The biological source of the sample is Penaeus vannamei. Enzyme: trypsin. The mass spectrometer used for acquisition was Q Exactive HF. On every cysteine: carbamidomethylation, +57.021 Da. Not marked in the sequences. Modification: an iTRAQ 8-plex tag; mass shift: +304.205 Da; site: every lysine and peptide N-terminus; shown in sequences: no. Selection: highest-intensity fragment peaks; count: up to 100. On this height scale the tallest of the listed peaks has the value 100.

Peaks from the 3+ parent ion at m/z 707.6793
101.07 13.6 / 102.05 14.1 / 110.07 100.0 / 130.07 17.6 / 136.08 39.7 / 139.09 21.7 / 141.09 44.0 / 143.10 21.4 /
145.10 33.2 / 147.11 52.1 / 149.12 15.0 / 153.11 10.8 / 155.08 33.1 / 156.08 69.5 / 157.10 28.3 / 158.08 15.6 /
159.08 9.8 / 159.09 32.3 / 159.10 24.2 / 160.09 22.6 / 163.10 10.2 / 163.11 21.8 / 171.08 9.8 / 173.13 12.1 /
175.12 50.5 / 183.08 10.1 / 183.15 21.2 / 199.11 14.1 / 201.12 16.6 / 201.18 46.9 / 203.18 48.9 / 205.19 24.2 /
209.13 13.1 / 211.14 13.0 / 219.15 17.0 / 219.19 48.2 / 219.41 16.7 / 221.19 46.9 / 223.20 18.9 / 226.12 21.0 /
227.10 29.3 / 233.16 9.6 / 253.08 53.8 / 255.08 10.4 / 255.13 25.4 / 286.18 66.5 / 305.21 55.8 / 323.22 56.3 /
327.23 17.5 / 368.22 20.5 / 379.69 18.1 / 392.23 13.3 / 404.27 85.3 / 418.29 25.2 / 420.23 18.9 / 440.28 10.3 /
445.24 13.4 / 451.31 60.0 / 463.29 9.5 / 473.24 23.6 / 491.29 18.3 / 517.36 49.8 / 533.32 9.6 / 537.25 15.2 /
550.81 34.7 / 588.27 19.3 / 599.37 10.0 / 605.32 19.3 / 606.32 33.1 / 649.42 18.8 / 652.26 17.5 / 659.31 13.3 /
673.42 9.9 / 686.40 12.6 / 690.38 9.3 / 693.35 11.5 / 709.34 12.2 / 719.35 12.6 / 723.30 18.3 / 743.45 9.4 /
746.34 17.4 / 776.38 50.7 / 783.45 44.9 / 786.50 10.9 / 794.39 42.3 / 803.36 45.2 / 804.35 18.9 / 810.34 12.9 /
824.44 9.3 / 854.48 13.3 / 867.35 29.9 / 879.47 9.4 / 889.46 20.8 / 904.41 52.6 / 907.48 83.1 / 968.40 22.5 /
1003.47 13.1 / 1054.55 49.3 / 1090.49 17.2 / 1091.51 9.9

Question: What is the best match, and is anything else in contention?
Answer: WDSTLFVTGSADQSM(ox)R (near certain, 99%)

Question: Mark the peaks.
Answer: 175.12 [y1] | 537.25 [y4] | 652.26 [y5] | 723.30 [y6] | 810.34 [y7] | 867.35 [y8] | 968.40 [y9] | 491.29 [b1] | 606.32 [b2] | 693.35 [b3] | 794.39 [b4] | 907.48 [b5] | 1054.55 [b6] | 473.24 [y4-CH4SO] | 588.27 [y5-CH4SO] | 659.31 [y6-CH4SO] | 746.34 [y7-CH4SO] | 803.36 [y8-CH4SO] | 904.41 [y9-CH4SO] | 1003.47 [y10-CH4SO] | 776.38 [b4-H2O] | 889.46 [b5-H2O] | 463.29 [a1] | 101.07 [imm Q] | 159.09 [imm W]

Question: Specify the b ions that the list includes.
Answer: b1, b2, b3, b4, b5 and b6.